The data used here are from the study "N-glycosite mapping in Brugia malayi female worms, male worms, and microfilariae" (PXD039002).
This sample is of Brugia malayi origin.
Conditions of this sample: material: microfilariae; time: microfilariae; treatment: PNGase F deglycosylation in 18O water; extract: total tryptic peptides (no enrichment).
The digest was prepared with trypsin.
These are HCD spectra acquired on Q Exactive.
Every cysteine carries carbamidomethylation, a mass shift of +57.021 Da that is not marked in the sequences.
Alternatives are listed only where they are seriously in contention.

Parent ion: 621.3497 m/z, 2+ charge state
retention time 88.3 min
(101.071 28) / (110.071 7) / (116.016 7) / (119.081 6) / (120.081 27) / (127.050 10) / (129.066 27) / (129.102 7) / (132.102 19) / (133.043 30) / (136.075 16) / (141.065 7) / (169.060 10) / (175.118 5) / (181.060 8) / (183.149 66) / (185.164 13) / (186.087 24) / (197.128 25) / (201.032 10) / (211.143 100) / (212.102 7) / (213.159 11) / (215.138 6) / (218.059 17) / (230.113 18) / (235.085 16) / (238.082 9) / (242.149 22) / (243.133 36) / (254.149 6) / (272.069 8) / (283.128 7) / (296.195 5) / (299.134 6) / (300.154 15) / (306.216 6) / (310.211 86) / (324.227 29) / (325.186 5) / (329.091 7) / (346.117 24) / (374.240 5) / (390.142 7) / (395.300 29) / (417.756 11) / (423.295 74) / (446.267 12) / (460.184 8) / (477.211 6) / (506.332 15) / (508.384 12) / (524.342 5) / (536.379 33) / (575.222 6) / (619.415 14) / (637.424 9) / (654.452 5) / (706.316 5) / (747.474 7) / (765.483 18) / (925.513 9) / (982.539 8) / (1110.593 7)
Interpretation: IPIVITQCGQL
Confidence in the match: 0.99
Other possibilities: none
Formula: C55H96N14O16S
Calculated monoisotopic mass: 1240.6849 Da
Intensity explained: 75%
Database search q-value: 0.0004
From protein: Peptidyl-prolyl cis-trans isomerase (Bma-cyn-11, A0A0I9R348)
Position in protein: 182-192
Protein's organism: Brugia malayi
Neutral mass: 1240.685 Da
Stretches of unproven order: I1-P2
Ions assigned:
  101.07 Imm-Q
  132.10 y1
  133.04 Imm-C(cam)
  183.15 a2
  185.16 int IV-CO
  186.09 int GQ
  197.13 int IT-H2O
  211.14 b2
  212.10 int TQ-H2O
  213.16 int IV
  215.14 int IT
  218.06 int CG
  230.11 int TQ
  242.15 y2-H2O
  243.13 y2-NH3
  300.15 y3-NH3
  306.22 b3-H2O
  310.21 int PIV
  324.23 b3
  346.12 int QCG
  390.14 int TQC
  395.30 a4
  423.30 b4
  460.18 y4-NH3
  477.21 y4
  508.38 a5
  524.34 int PIVIT
  536.38 b5
  619.42 b6-H2O
  637.42 b6
  706.32 y6
  747.47 b7-H2O
  765.48 b7
  925.51 b8
  982.54 b9
  1110.59 b10